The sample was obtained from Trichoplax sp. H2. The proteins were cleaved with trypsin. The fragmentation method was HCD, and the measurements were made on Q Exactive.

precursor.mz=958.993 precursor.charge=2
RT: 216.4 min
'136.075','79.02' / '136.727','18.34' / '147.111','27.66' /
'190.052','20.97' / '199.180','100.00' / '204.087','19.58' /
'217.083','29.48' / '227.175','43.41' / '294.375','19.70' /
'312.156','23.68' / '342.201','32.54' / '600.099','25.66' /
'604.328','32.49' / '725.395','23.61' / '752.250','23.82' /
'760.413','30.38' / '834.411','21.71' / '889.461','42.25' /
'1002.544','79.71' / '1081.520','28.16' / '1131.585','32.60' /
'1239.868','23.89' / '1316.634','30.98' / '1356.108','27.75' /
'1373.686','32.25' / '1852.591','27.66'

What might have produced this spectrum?
1) LIDTTGNAEIEGVNELTK, probability 0.99

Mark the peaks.
y1 = 147.111 | a2 = 199.180 | int(DT) = 217.083 | b2 = 227.175 | b3 = 342.201 | y5 = 604.328 | y7 = 760.413 | y8 = 889.461 | y9 = 1002.544 | y10 = 1131.585 | y13 = 1373.686

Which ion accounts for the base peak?
m/z 199.180 is assigned as a2, that is, the first 2 residues (LI), charge 1+, minus CO.

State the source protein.
Retinol dehydrogenase (TRIADDRAFT_51451, B3RJ90, Trichoplax adhaerens), residues 269 to 286.

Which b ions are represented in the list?
b2 and b3.